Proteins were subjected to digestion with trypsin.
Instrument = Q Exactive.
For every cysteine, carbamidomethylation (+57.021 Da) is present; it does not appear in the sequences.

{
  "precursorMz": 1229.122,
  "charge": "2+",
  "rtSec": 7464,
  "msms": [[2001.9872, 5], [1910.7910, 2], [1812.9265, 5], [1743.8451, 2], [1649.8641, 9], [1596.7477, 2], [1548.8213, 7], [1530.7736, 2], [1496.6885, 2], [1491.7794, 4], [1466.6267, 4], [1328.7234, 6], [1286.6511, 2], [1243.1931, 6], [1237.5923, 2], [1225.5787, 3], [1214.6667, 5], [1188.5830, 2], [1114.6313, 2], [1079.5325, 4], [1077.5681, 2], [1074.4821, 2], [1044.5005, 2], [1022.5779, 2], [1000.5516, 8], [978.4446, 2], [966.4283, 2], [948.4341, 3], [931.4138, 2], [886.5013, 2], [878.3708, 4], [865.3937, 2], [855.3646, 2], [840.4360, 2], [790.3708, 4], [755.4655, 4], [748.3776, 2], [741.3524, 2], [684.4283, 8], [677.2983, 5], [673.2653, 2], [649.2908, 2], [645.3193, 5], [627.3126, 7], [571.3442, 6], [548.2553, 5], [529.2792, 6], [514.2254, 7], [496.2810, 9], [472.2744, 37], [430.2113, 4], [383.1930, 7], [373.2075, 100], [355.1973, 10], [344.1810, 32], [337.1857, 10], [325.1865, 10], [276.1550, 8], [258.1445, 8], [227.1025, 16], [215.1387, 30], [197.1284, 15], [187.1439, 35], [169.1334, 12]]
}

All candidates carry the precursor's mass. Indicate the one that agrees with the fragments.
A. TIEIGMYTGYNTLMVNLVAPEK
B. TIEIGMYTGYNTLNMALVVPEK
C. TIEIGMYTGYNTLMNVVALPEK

(B)
b and y ions matched in the spectrum: 12 for A, 17 for B and 13 for C.

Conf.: near certain, 99%
Annotated peaks: [(187.1439, "a2"), (197.1284, "b2-H2O"), (215.1387, "b2"), (227.1025, "int(PE)"), (258.1445, "y2-H2O"), (276.1550, "y2"), (344.1810, "b3"), (355.1973, "y3-H2O"), (373.2075, "y3"), (430.2113, "int(LNMA)"), (472.2744, "y4"), (496.2810, "b5-H2O"), (571.3442, "y5"), (627.3126, "b6-H2O"), (645.3193, "b6"), (684.4283, "y6"), (755.4655, "y7"), (790.3708, "b7-H2O"), (886.5013, "y8"), (948.4341, "b9-H2O"), (1000.5516, "y9"), (1214.6667, "y11"), (1225.5787, "b11-H2O"), (1328.7234, "y12"), (1491.7794, "y13"), (1530.7736, "y14-H2O"), (1548.8213, "y14"), (1649.8641, "y15"), (1812.9265, "y16")]